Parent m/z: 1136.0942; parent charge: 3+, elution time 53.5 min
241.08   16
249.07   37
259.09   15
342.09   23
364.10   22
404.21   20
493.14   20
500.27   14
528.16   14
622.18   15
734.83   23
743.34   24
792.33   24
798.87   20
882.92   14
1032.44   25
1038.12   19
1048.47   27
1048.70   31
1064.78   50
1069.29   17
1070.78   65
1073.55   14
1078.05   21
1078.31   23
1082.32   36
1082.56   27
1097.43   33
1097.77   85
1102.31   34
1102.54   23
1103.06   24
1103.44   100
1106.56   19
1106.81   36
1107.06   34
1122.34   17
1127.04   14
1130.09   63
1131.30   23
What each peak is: y4 (404.21), b5-H2O (528.16), p-H3PO4^3 (1103.44), y10-H3PO4 (1122.34), p-H2O^3 (1130.09)
Call: EGEDDEEVVNKEEDLQEAKT[+79.9663]ES[+79.9663]S[+79.9663]GDAEGK (weak, 55%)
Precursor neutral mass: 3405.261 Da

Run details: The sample is from Arabidopsis thaliana. Conditions of this sample: strain: Col-0; genotype: wild type; material: root; treatment: abscisic acid (ABA); dose: 50 µM; time: 0 min; extract: phosphopeptide enrichment (HAMMOC). The enzyme used for digestion was trypsin. Run on Q Exactive, fragmented with HCD.